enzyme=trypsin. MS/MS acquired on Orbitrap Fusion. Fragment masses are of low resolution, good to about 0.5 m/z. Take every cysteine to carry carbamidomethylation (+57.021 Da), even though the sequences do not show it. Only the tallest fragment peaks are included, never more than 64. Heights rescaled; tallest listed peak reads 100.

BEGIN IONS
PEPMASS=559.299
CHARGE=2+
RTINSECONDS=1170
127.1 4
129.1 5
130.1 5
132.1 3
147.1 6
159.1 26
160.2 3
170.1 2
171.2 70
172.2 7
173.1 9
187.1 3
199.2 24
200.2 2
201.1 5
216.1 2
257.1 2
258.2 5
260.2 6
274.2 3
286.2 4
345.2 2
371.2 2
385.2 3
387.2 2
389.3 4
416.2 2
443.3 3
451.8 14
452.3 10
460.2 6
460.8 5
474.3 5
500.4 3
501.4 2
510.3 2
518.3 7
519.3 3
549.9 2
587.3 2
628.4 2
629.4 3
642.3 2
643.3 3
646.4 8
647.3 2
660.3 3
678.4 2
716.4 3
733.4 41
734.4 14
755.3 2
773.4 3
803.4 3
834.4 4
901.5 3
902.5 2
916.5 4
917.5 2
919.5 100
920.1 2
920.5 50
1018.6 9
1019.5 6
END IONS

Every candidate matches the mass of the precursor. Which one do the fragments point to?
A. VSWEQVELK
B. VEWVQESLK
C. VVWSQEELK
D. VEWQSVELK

Option: C; peptide: VVWSQEELK.

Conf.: 0.99
Fragment ions: 147.1: y1, 260.2: y2, 389.3: y3, 518.3: y4, 646.4: y5, 733.4: y6, 919.5: y7, 460.2: y7++, 1018.6: y8, 199.2: b2, 385.2: b3, 129.1: y1-H2O, 371.2: y3-H2O, 500.4: y4-H2O, 628.4: y5-H2O, 629.4: y5-NH3, 716.4: y6-NH3, 901.5: y7-H2O, 171.2: a2, 159.1: imm(W), 519.3: y4 isotope, 647.3: y5 isotope, 734.4: y6 isotope, 1019.5: y8 isotope